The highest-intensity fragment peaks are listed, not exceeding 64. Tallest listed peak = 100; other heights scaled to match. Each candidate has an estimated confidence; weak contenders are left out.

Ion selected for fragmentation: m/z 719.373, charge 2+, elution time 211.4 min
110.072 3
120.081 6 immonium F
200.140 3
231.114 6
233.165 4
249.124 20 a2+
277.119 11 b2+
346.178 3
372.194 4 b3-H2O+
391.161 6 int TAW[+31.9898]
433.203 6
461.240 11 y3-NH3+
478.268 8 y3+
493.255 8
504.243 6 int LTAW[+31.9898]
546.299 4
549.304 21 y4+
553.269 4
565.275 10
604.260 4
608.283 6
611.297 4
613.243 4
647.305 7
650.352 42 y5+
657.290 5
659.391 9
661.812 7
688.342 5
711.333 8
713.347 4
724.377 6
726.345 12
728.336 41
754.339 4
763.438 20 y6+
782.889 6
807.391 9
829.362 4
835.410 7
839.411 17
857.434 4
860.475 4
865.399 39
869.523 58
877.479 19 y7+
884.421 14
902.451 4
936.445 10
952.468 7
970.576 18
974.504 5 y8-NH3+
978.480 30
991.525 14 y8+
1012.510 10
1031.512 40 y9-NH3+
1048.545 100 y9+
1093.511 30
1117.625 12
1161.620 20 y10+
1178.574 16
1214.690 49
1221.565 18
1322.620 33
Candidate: EFIGNNLTAW[+31.9898]LK, fairly confident, 90%
Chemical formula: C66H100N16O20; Matched intensity: 38%; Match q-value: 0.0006; Observed mass: 1436.731 Da

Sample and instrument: The study covers Homo sapiens and Toxoplasma gondii RH. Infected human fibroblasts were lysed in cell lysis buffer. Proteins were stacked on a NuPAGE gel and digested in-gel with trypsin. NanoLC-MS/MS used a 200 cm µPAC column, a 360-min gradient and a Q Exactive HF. Digestion of the proteins employed trypsin. Spectra were acquired on Q Exactive HF.